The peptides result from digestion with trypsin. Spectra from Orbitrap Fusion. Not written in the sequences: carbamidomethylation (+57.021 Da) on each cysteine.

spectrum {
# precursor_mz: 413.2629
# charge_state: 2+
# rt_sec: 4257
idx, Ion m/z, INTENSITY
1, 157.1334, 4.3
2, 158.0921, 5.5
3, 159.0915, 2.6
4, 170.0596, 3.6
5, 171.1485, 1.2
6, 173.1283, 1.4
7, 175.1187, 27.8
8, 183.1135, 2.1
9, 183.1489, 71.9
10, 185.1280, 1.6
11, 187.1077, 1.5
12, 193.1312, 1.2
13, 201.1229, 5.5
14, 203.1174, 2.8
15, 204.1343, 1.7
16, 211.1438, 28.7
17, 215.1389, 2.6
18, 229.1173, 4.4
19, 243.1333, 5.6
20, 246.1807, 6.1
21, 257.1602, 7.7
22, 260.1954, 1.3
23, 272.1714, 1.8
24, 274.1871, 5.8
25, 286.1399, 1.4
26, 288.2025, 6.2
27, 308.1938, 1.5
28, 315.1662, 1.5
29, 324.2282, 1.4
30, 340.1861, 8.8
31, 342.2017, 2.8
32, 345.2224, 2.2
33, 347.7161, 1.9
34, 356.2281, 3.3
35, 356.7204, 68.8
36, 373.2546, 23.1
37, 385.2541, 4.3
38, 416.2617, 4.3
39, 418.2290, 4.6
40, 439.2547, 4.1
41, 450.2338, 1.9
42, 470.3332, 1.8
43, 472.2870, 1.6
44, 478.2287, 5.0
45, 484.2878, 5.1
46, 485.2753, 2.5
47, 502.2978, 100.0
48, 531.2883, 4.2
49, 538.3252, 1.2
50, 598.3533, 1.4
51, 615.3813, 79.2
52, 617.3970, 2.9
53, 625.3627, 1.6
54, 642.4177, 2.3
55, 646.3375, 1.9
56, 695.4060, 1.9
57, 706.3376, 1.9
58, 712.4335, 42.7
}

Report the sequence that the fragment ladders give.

Converting the precursor at m/z 413.2629 (2+) to neutral mass gives 824.511 Da.

y series, C-terminal residue first, counted from water plus a proton (19.018):
y1 175.1187: +156.1009 = R
y2 274.1871: +99.0684 = V
y3 373.2546: +99.0675 = V
y4 502.2978: +129.0432 = E
y5 615.3813: +113.0835 = L/I
y6 712.4335: +97.0522 = P
Difference between MH+ and the last y ion: 113.09 = L/I

b series (read from the N-terminus; start 1.007, a proton):
b2 211.1438: +210.1365 = a gap that fits L/I + P (order open)
b3 324.2282: +113.0844 = L/I

Spectrum assigned to LPIEVVR (calc. 824.512 Da). Note that the steps do not separate L from I.

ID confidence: 0.99
Ions assigned: 502.2978 y4 | 615.3813 y5 | 183.1489 a2 | 356.7204 y6++ | 712.4335 y6 | 211.1438 b2 | 175.1187 y1 | 373.2546 y3 | 340.1861 int. PIE | 257.1602 y2-NH3 | 274.1871 y2 | 243.1333 int. IE | 158.0921 y1-NH3 | 201.1229 int. EV-CO | 484.2878 y4-H2O | 229.1173 int. EV | 439.2547 int. PIEV | 356.2281 y3-NH3 | 342.2017 int. IEV | 215.1389 int. IE-CO | 485.2753 y4-NH3 | 695.4060 y6-NH3 | 347.7161 y6-H2O++ | 308.1938 y5++ | 598.3533 y5-NH3 | 324.2282 b3 | 193.1312 b2-H2O | 538.3252 int. PIEVV
Likely also present: KGEYIDIGDVK (3+, m/z 412.89): 246.1807 y2 | 315.1662 b3 | 418.2290 y4 | 478.2287 b4 | 646.3375 y6 | 706.3376 b6